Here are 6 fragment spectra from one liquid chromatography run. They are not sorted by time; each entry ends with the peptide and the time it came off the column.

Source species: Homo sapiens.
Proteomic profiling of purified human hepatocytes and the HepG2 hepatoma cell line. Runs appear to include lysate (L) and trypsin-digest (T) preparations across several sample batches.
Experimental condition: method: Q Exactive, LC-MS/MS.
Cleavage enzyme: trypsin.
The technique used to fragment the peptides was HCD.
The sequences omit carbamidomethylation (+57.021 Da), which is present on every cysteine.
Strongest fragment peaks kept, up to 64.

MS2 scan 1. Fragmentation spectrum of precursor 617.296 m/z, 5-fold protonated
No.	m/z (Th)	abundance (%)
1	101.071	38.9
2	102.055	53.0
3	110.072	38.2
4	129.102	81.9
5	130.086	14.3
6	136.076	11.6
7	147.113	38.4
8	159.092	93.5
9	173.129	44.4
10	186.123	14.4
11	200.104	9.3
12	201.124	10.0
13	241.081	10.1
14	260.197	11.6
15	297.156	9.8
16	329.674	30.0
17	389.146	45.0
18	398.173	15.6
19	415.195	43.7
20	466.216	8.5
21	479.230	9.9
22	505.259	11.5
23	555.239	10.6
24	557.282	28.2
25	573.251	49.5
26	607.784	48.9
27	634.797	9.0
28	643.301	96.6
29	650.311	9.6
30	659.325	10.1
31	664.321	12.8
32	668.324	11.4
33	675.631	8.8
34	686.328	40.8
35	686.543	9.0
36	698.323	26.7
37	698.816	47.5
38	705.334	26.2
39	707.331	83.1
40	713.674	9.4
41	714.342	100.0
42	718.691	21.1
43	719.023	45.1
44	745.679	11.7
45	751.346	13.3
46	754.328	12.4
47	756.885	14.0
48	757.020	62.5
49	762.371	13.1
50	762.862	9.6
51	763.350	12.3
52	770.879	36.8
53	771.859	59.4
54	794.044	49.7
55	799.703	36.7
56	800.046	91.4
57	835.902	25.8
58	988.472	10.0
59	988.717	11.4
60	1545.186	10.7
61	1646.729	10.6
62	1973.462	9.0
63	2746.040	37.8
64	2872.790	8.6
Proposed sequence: GKEEELQDVRDQLEQAQEERDCHLK [secure, 99%]
What each peak is: 101.071 = Q immonium, 102.055 = E immonium, 110.072 = H immonium, 129.102 = y1-H2O, 130.086 = y1-NH3, 147.113 = y1, 186.123 = b2, 200.104 = internal QA, 260.197 = y2, 297.156 = b3-H2O, 415.195 = internal EER, 479.230 = y7 2+, 555.239 = b5-H2O, 557.282 = y4, 573.251 = b5, 607.784 = y9 2+, 634.797 = y10-NH3 2+, 643.301 = y10 2+, 650.311 = b11 2+, 668.324 = b6-H2O, 686.328 = b6, 698.323 = y11-H2O 2+, 698.816 = y11-NH3 2+, 705.334 = b12-H2O 2+, 707.331 = y11 2+, 714.342 = b12 2+, 718.691 = y17 3+, 719.023 = y17 3+ 13C, 757.020 = y18 3+, 762.371 = b13-NH3 2+, 762.862 = y12-H2O 2+, 763.350 = y12-NH3 2+, 770.879 = b13 2+, 771.859 = y12 2+, 799.703 = y19 3+
RT (min): 85.7

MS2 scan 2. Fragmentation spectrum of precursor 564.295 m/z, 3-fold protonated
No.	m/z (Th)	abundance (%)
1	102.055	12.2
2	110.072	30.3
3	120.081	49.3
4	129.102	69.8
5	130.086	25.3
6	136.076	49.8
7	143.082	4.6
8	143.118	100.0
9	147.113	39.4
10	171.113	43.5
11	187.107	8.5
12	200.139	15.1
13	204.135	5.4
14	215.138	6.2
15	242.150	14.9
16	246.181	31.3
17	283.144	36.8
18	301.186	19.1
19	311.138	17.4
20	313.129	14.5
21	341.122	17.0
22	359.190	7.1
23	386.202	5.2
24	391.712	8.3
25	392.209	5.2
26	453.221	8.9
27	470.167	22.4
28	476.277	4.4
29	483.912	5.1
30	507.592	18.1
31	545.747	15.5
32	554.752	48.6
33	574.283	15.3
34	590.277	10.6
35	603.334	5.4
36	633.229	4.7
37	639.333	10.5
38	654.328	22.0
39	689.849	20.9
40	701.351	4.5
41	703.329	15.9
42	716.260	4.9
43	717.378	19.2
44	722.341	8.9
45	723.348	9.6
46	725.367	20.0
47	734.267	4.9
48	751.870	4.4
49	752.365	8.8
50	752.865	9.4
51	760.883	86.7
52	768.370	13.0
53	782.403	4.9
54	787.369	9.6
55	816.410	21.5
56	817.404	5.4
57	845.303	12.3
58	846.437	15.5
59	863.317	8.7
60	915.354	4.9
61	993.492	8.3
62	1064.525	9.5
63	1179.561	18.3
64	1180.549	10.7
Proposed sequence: AVAAAKDAFENGRWGK [secure, 99%]
What each peak is: 102.055 = E immonium, 120.081 = F immonium, 129.102 = y1-H2O, 130.086 = y1-NH3, 143.082 = internal AA, 143.118 = a2, 147.113 = y1, 171.113 = b2, 187.107 = y2-NH3, 200.139 = internal AK, 204.135 = y2, 242.150 = b3, 359.190 = y6 2+, 386.202 = internal AAKD, 483.912 = y13 3+, 507.592 = y14 3+, 590.277 = y10 2+, 603.334 = y5, 654.328 = y11 2+, 689.849 = y12 2+, 717.378 = y6, 725.367 = y13 2+, 751.870 = y14-H2O 2+, 752.365 = y14-NH3 2+, 752.865 = y14-NH3 2+ 13C, 760.883 = y14 2+, 993.492 = y8, 1064.525 = y9, 1179.561 = y10
RT (min): 39.3

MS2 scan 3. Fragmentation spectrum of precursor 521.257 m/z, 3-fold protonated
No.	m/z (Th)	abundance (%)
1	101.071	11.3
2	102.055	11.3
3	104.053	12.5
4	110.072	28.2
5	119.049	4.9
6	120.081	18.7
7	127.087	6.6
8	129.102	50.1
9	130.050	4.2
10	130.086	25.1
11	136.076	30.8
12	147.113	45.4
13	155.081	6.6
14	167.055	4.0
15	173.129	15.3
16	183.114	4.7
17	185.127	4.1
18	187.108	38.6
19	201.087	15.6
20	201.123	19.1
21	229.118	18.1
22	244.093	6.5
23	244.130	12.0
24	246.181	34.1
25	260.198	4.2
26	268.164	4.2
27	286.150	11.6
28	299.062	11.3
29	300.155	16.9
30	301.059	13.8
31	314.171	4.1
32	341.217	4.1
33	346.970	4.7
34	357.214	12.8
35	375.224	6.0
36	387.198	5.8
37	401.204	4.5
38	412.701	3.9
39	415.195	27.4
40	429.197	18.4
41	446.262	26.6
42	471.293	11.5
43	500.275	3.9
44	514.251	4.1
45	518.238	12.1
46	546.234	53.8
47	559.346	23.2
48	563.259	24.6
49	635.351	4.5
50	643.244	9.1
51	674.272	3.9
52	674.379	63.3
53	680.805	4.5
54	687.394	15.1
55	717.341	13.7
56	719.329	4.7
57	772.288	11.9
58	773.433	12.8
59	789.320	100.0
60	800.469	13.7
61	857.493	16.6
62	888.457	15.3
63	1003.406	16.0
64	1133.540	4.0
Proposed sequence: (ac)-SREMQDVDLAEVK [secure, 99%]
What each peak is: 101.071 = Q immonium, 102.055 = a1, 104.053 = M immonium, 129.102 = y1-H2O, 130.050 = b1, 130.086 = y1-NH3, 147.113 = y1, 185.127 = internal LA, 201.087 = internal AE, 201.123 = internal DL-CO, 229.118 = internal DL, 244.093 = internal QD, 246.181 = y2, 286.150 = b2, 300.155 = internal DLA, 314.171 = internal LAE, 357.214 = y3-H2O, 375.224 = y3, 387.198 = a3, 415.195 = b3, 429.197 = internal DLAE, 446.262 = y4, 518.238 = a4, 546.234 = b4, 559.346 = y5, 674.379 = y6, 772.288 = b6-NH3, 773.433 = y7, 789.320 = b6, 888.457 = y8, 1003.406 = b8
RT (min): 78.9

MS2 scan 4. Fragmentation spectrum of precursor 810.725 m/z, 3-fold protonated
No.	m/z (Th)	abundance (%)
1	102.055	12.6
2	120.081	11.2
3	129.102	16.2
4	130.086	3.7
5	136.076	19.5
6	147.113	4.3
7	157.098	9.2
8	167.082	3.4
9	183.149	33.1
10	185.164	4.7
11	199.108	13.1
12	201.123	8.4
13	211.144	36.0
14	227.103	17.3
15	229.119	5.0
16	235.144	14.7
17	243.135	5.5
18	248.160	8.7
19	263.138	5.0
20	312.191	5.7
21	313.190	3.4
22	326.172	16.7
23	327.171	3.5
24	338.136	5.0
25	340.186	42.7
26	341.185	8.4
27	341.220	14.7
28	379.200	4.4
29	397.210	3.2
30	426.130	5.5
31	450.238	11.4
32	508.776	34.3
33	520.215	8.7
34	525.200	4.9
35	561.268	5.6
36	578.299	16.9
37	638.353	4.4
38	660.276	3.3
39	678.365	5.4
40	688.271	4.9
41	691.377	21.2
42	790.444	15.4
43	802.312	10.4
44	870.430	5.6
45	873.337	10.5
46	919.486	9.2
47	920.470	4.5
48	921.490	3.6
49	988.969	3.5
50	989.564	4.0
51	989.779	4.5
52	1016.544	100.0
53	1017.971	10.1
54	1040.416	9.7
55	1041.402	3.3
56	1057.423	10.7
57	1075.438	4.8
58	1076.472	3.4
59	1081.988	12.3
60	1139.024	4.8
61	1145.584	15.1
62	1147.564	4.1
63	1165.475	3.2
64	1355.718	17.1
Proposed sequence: VYM(ox)DYNATTPLEPEVIQAMTK [secure, 99%]
What each peak is: 102.055 = E immonium, 129.102 = y1-H2O, 130.086 = y1-NH3, 136.076 = Y immonium, 147.113 = y1, 183.149 = internal PL-CO, 199.108 = internal TP, 201.123 = internal EV-CO, 211.144 = internal PL, 227.103 = internal EP, 229.119 = internal EV, 235.144 = a2, 243.135 = internal LE, 248.160 = y2, 263.138 = b2, 312.191 = internal TPL, 326.172 = internal PEV, 340.186 = internal PLE, 341.220 = internal VIQ, 379.200 = y3, 426.130 = internal YM(ox)D, 450.238 = y4, 508.776 = y9 2+, 525.200 = b4, 561.268 = y5-NH3, 578.299 = y5, 638.353 = internal PEVIQA, 678.365 = y12 2+, 688.271 = b5, 691.377 = y6, 790.444 = y7, 802.312 = b6, 873.337 = b7, 919.486 = y8, 1016.544 = y9, 1057.423 = b9-H2O, 1075.438 = b9, 1145.584 = y10, 1355.718 = y12
RT (min): 172.7

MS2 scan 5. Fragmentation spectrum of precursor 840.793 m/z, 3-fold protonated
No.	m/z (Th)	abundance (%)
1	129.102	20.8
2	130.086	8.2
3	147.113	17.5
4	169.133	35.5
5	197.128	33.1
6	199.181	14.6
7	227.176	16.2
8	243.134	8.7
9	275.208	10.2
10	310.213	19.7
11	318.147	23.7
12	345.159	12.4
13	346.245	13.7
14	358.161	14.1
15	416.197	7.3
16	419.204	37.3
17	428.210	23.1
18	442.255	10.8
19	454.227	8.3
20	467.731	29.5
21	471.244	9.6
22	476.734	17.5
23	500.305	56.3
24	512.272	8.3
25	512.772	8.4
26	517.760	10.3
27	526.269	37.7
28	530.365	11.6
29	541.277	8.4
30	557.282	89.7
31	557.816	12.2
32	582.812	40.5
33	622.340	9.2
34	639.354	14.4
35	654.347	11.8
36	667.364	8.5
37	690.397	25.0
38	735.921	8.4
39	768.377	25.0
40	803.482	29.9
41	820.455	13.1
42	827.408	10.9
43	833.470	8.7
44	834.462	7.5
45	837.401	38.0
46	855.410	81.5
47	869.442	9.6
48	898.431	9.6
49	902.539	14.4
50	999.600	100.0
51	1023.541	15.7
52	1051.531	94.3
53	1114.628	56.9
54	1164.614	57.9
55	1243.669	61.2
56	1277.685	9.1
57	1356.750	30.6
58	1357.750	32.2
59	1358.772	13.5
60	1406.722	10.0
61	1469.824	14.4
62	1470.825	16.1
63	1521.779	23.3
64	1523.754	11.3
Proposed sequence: RWVDPNSPVLLEDPVLCALAKK [probable, 90%]
What each peak is: 129.102 = y1-H2O, 130.086 = y1-NH3, 147.113 = y1, 169.133 = internal PV-CO, 197.128 = internal PV, 199.181 = internal LL-CO, 227.176 = internal LL, 243.134 = internal LE, 275.208 = y2, 310.213 = internal PVL, 345.159 = internal LCA, 346.245 = y3, 358.161 = internal LED, 416.197 = internal CALA, 419.204 = b7-H2O 2+, 428.210 = b7 2+, 442.255 = b3, 467.731 = b8-H2O 2+, 471.244 = internal LLED, 476.734 = b8 2+, 500.305 = y9 2+, 517.760 = b9-NH3 2+, 526.269 = b9 2+, 530.365 = y5, 541.277 = internal PVLCA, 557.282 = b4, 557.816 = y10 2+, 582.812 = b10 2+, 622.340 = y11 2+, 639.354 = b11 2+, 667.364 = internal PVLLED, 690.397 = y6, 768.377 = b6, 803.482 = y7, 837.401 = b7-H2O, 855.410 = b7, 902.539 = y8, 999.600 = y9, 1023.541 = a9, 1051.531 = b9, 1114.628 = y10, 1164.614 = b10, 1243.669 = y11, 1356.750 = y12, 1357.750 = y12 13C, 1469.824 = y13, 1470.825 = y13 13C, 1521.779 = b13
RT (min): 189.0

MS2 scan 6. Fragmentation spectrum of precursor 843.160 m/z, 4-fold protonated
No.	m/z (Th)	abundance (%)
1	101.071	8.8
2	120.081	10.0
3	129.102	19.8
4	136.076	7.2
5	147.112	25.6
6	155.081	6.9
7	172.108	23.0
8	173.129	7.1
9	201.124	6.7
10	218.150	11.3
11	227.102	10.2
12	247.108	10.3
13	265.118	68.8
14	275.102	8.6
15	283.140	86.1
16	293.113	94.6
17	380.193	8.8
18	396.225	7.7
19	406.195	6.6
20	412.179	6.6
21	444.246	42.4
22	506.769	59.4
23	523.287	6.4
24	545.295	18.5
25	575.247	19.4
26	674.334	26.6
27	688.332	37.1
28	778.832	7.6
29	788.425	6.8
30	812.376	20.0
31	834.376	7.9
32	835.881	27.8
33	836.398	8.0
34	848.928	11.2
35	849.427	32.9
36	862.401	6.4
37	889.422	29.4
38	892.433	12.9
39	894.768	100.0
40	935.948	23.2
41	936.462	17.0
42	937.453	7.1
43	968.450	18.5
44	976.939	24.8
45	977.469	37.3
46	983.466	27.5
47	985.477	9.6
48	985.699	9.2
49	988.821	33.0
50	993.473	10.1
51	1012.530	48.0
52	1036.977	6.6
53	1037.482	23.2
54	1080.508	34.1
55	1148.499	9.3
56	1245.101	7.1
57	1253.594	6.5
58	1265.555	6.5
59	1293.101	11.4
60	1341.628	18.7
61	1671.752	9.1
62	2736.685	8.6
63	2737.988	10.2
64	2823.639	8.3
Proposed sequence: EYIPGQPPLSQSSDSSPTRNSEPAGLETPEAK [secure, 99%]
What each peak is: 101.071 = Q immonium, 129.102 = y1-H2O, 136.076 = Y immonium, 147.112 = y1, 155.081 = internal PG, 201.124 = y2-NH3, 218.150 = y2, 227.102 = internal EP, 265.118 = a2, 275.102 = b2-H2O, 283.140 = internal PGQ, 293.113 = b2, 380.193 = internal PGQP, 396.225 = internal IPGQ, 406.195 = b3, 444.246 = y4, 506.769 = y10 2+, 523.287 = internal PPLSQ, 545.295 = y5, 674.334 = y6, 688.332 = b6, 848.928 = y16 2+, 862.401 = y25 3+, 892.433 = y17 2+, 894.768 = y26 3+, 935.948 = y18 2+, 937.453 = y27 3+, 988.821 = y29 3+, 993.473 = y19 2+, 1012.530 = y10, 1036.977 = y20 2+, 1080.508 = y21 2+, 1293.101 = y25 2+, 1341.628 = y26 2+
RT (min): 91.4